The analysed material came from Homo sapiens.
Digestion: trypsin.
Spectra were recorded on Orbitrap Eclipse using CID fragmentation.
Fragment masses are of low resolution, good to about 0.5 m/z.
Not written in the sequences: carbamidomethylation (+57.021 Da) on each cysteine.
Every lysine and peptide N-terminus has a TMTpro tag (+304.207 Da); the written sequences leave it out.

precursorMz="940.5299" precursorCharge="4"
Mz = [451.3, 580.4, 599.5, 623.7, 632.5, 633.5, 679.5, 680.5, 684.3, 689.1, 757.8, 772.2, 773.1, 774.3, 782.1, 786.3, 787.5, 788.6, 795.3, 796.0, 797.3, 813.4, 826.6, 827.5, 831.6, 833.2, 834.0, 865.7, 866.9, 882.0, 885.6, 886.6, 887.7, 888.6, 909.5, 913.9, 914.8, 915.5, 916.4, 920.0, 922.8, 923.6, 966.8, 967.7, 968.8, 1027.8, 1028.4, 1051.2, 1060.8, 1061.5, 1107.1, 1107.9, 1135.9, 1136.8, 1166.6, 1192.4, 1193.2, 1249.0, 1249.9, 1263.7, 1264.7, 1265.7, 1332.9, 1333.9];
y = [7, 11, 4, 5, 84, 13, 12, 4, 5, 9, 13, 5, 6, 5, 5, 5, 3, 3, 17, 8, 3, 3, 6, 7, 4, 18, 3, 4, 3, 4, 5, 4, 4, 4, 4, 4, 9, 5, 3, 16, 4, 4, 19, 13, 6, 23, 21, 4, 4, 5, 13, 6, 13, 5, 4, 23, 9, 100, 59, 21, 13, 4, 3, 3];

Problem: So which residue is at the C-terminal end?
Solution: K (lysine).

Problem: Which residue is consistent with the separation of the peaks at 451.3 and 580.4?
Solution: A gap of 129.1 fits glutamate (E), residue mass 129.0.

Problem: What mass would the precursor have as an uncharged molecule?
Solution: Neutral mass: 3758.090 Da; formula: (m/z − 1.00728) × 4.

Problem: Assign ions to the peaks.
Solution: y1 (451.3) | y2 (580.4) | y3 (679.5) | y4 (826.6) | y7 (1166.6) | y8 (1263.7) | y8++ (632.5) | y9++ (689.1) | y14++ (914.8) | b14++ (966.8) | b17++ (1107.1) | b18++ (1135.9) | b19++ (1192.4) | b20++ (1249.0) | y3 13C (680.5) | y8 13C (1264.7)

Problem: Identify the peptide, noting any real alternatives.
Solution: LIQQPQNASMFVNRPALGILPPENFVEK (confidence 99%)

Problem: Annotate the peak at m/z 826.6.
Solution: It is y4 at m/z 826.6: the last 4 residues (FVEK), charge 1+.

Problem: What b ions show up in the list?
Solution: b14, b17, b18, b19 and b20.